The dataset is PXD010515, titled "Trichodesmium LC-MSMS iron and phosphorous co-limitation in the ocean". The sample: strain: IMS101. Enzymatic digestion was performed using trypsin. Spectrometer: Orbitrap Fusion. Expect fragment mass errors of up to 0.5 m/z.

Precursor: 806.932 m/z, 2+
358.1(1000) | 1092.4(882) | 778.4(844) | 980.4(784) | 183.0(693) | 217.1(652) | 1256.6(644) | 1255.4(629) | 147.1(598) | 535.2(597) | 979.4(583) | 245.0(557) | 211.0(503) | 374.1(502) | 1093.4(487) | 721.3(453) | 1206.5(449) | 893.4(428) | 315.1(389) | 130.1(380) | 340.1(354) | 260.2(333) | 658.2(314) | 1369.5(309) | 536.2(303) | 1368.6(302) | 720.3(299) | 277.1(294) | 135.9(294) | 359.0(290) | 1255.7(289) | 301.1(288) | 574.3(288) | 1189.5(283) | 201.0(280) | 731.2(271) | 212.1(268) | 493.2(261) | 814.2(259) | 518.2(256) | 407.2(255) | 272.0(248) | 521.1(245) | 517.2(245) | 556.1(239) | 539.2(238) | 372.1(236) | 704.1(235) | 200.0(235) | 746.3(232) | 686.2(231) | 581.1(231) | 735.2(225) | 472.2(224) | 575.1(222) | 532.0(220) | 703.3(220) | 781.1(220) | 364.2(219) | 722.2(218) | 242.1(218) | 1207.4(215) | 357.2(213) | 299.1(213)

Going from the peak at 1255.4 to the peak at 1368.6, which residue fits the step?
Peak-to-peak difference 113.2; matches leucine or isoleucine (L/I), residue mass 113.1.

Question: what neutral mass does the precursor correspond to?
The m/z less the proton mass (1.00728), all multiplied by 2, is 1611.849 Da.

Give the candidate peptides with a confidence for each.
FPLYLSNGWQFLK (high)

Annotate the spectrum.
Imm-Y = 135.9; y1 = 147.1; a2 = 217.1; y2-H2O = 242.1; b2 = 245.0; y2 = 260.2; b3-H2O = 340.1; b3 = 358.1; b3 iso1 = 359.0; y3 = 407.2; a4 = 493.2; y4-H2O = 517.2; y4-NH3 = 518.2; b4 = 521.1; y4 = 535.2; b6-H2O or y5-H2O = 703.3; y5 or b6 = 721.3; y6 = 778.4; y8 = 979.4; y9 = 1092.4; y9 iso1 = 1093.4; b10-NH3 = 1189.5; b10 = 1206.5; b10 iso1 = 1207.4; y10 = 1255.4; y11 = 1368.6; y11 iso1 = 1369.5